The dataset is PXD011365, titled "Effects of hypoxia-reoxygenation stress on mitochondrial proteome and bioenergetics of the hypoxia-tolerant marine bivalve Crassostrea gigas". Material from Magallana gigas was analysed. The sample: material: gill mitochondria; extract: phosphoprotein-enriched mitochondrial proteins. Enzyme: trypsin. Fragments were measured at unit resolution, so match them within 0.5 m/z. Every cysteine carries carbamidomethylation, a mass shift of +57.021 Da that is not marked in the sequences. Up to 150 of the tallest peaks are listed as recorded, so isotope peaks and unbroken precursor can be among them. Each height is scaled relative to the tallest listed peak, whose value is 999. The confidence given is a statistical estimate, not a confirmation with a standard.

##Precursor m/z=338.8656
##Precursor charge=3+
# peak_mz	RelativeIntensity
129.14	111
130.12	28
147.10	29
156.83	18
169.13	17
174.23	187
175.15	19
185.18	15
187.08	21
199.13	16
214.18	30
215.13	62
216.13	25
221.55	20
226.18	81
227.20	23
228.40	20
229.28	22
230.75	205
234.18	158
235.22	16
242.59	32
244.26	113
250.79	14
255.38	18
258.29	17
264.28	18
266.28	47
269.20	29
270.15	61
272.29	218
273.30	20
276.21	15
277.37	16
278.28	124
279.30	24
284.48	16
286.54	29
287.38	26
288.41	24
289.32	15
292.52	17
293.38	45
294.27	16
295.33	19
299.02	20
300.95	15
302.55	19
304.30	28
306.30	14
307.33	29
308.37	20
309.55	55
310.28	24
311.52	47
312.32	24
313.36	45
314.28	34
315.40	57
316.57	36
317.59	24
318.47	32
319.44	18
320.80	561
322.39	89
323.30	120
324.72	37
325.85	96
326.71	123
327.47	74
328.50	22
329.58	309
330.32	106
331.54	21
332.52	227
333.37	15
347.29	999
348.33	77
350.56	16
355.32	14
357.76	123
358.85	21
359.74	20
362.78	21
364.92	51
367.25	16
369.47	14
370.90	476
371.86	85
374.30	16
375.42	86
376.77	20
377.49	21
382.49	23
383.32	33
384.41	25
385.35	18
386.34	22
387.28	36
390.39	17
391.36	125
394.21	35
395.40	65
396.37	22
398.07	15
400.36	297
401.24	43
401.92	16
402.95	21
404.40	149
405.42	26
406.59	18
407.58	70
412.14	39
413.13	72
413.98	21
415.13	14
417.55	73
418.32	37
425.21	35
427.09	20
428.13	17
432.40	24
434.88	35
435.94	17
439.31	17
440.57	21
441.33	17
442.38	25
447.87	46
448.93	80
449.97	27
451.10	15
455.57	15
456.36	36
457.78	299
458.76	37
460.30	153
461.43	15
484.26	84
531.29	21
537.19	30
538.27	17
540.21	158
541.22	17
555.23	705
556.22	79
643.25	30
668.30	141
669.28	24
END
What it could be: {"KPEEAIISK": 0.99}
Theoretical neutral mass: 1013.5757 Da | Precursor mass error: -0.7 ppm | Matched intensity: 32% | Backbone bonds with an ion: 6 of 8 | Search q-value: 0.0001 | Neutral mass: 1013.575 Da | Residues whose order the peaks leave open: K1-P2
Peak assignments: [(347.29, "y3"), (555.23, "b5"), (230.75, "y4^2"), (174.23, "y3^2"), (234.18, "y2"), (460.30, "y4"), (668.30, "b6"), (391.36, "b7^2"), (278.28, "b5^2"), (325.85, "b6-H2O^2"), (484.26, "b4"), (226.18, "b2"), (556.22, "b5+i"), (147.10, "y1"), (669.28, "b6+i"), (531.29, "y5"), (461.43, "y4+i")]